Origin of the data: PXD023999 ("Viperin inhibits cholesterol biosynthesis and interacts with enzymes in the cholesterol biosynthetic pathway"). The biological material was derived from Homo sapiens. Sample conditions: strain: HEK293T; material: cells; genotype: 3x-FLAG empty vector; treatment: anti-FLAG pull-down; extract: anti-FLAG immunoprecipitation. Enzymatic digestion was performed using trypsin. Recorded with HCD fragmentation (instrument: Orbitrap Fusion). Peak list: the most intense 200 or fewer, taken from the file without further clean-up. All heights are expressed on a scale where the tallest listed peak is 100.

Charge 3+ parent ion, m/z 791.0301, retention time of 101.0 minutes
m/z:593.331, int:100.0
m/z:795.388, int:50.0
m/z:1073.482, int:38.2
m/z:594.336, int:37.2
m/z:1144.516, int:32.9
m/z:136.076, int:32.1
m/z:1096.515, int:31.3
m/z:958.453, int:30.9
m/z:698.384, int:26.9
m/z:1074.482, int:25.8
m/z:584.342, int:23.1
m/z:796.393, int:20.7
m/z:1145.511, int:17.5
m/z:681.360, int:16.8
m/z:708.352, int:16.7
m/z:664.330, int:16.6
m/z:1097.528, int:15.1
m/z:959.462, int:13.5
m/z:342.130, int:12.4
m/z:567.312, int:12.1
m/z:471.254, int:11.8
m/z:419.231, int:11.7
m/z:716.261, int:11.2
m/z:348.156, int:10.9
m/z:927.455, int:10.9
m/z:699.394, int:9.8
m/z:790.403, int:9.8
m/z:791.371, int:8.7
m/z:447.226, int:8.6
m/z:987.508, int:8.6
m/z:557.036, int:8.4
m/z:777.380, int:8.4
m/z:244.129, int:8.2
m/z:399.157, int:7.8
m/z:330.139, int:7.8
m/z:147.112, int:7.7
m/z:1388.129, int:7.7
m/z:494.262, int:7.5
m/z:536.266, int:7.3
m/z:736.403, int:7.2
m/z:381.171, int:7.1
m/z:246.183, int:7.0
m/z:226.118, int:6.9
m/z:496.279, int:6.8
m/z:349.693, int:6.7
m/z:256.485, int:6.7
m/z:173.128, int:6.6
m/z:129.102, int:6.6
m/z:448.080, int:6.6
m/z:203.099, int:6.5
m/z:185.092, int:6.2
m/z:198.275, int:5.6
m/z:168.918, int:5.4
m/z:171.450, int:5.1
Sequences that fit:
#1 DKLNINPEDGMADYSDPSYVK	99%
Modified residues: none
Calculated monoisotopic mass: 2370.0686 Da
Matched intensity: 77%
Bonds covered: 14 of 20
Taxon: Homo sapiens
Residues the ladder does not order: D1-K2, L3-N4, P7-G10, S18-Y19
Marked peaks: y1-H2O 129.102 | imm(Y) 136.076 | y1 147.112 | int(PS) 185.092 | b2-H2O 226.118 | b2 244.129 | y2 246.183 | int(PED) 342.130 | int(PSY) 348.156 | b6²⁺ 349.693 | int(PSYV) 447.226 | b4 471.254 | y4 496.279 | b5-NH3 567.312 | b5 584.342 | y5 593.331 | y5 iso1 594.336 | b6-NH3 681.360 | b6 698.384 | b6 iso1 699.394 | y6 708.352 | y7-H2O 777.380 | y7 795.388 | y7 iso1 796.393 | y8 958.453 | y8 iso1 959.462 | y9 1073.482 | y9 iso1 1074.482 | b10 1096.515 | y10 1144.516 | y10 iso1 1145.511